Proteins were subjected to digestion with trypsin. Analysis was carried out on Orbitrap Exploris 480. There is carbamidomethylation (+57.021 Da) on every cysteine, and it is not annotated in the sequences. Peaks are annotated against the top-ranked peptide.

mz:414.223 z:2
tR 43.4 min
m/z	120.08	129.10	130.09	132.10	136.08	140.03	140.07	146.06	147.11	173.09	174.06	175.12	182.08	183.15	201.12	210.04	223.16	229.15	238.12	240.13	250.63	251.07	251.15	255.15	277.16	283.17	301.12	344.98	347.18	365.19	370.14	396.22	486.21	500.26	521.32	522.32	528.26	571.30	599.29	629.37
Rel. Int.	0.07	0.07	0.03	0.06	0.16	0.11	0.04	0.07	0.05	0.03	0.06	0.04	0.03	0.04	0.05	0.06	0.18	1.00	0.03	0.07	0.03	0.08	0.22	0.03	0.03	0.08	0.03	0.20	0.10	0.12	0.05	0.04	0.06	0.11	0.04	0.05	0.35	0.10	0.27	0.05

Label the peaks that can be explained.
- y(1), 132.10
- y(2), 229.15
- b(2), 251.15
- b(3), 365.19
- b(4), 528.26
- b(5), 599.29
- b(3)-H2O, 347.18
- a(2), 223.16
- a(4), 500.26
- a(5), 571.30
- Imm-Y, 136.08

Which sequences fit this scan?
1. HINYAPL [high, 95%]

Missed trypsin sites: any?
No missed sites.

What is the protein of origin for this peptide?
Aspergillopepsin-1 (pepA, Q06902, Aspergillus oryzae), residues 351 to 357.

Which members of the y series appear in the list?
y1 and y2.